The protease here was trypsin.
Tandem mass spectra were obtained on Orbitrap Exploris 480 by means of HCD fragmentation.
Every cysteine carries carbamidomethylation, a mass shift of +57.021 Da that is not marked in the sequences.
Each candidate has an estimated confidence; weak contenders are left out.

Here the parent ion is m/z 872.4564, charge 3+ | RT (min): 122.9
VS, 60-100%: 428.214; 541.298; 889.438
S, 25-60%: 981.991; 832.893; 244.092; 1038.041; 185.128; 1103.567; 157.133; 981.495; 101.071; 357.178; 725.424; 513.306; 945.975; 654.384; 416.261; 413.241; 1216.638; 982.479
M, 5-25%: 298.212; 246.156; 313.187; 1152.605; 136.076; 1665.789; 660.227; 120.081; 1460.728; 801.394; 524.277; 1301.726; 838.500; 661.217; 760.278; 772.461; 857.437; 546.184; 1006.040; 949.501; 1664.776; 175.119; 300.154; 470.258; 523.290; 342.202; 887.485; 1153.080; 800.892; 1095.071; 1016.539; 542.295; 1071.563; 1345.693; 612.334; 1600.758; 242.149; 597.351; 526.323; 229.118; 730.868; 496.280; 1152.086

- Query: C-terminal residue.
  Arginine, symbol R.

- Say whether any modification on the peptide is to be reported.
  Yes. What should be reported: oxidation on M11.

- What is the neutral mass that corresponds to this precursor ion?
  2614.347 Da, found by subtracting 1.00728 from the m/z and multiplying the difference by 3.

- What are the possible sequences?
  ALQDIIAILGM[+15.9949]DELSEDDKIAVAR, probable, 90% or ALQDIIAILGM[+15.9949]DELSEEDKVAVAR, unlikely, 10%

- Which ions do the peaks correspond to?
  * 428.214 = b4
* 541.298 = b5
* 889.438 = y16(2+)
* 981.991 = y18(2+) iso1
* 832.893 = y15(2+)
* 244.092 = int QD
* 1038.041 = y19(2+)
* 185.128 = b2
* 1103.567 = y10
* 157.133 = a2
* 981.495 = y18(2+)
* 101.071 = immonium Q
* 357.178 = int LQD
* 725.424 = b7
* 513.306 = a5
* 945.975 = y17(2+)
* 654.384 = b6
* 416.261 = y4
* 413.241 = int DIIA
* 1216.638 = y11
* 298.212 = int IIA
* 246.156 = y2
* 313.187 = b3
* 1665.789 = y15 iso1
* 1460.728 = y13
* 801.394 = y15-CH4SO(2+) iso1
* 524.277 = b5-NH3
* 838.500 = b8
* 772.461 = y7
* 857.437 = y16-CH4SO(2+)
* 1006.040 = y19-CH4SO(2+)
* 949.501 = y18-CH4SO(2+)
* 1664.776 = y15
* 175.119 = y1
* 470.258 = int LQDI
* 523.290 = b5-H2O
* 342.202 = int DII
* 887.485 = y8
* 800.892 = y15-CH4SO(2+)
* 1016.539 = y9
* 1345.693 = y12
* 242.149 = int LQ
* 229.118 = int DI
* 730.868 = y13(2+)
* 1152.086 = y21(2+)

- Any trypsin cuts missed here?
  1, located after K19.

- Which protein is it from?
  ATP synthase subunit beta (atpD, Q1MAZ2, Rhizobium johnstonii), residues 385 to 408.

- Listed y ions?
  y1, y2, y4, y7, y8, y9, y10, y11, y12, y13, y15, y16, y17, y18, y19 and y21.